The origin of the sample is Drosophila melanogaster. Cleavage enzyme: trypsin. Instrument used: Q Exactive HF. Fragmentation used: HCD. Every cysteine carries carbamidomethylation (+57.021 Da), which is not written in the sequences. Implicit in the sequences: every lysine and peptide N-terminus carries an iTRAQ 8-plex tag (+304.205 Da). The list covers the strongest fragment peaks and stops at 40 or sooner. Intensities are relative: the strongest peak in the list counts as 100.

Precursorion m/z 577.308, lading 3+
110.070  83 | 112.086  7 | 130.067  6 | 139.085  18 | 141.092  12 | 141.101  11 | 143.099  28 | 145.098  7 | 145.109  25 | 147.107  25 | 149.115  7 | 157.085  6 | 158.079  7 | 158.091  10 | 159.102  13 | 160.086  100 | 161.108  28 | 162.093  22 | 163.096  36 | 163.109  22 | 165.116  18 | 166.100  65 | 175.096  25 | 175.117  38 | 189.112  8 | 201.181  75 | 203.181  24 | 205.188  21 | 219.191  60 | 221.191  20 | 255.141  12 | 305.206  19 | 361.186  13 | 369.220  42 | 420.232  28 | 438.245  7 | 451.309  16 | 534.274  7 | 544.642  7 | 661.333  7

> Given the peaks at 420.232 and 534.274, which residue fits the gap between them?
The gap equals 114.042 and corresponds to asparagine (N), which has a residue mass of 114.043.

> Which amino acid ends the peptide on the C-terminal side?
Arginine [R].

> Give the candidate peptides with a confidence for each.
DNIKDS[Phospho]PPR - high

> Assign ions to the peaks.
112.086 = imm. R-NH3 | 158.091 = y1-NH3 | 175.117 = y1 | 255.141 = y2-NH3 | 369.220 = y3 | 420.232 = b1 | 438.245 = y4-H3PO4 | 534.274 = b2 | 544.642 = parent-H3PO4(3+)

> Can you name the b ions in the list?
b1 and b2.